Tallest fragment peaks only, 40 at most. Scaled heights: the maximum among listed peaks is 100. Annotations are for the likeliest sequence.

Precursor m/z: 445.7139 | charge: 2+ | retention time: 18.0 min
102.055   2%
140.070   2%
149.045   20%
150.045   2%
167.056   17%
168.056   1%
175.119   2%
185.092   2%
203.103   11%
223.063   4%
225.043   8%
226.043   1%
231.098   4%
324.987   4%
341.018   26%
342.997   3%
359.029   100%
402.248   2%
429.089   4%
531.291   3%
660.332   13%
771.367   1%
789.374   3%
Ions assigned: 175.119 -> y1 +R, 402.248 -> y3 +NL, 531.291 -> y4 +E, 660.332 -> y5 +E, 789.374 -> y6 +E, 231.098 -> b2 +TE, 771.367 -> y6-H2O, 203.103 -> a2, 102.055 -> imm(E)
Interpretation: TEEENLR 99%
Mods: none | Monoisotopic mass: 889.4141 Da | Error: -1.0 ppm | Explained intensity: 17% | Taxon: Homo sapiens | Neutral mass: 889.413 Da | Order not shown by the fragments: N5-L6

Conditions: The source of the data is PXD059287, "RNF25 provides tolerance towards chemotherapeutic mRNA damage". Material from Homo sapiens was analysed. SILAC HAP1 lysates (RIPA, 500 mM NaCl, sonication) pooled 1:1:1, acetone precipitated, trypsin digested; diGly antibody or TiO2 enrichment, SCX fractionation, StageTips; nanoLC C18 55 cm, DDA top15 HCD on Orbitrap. Proteolytic enzyme: trypsin. Precursors were fragmented using HCD; instrument: Q Exactive Plus.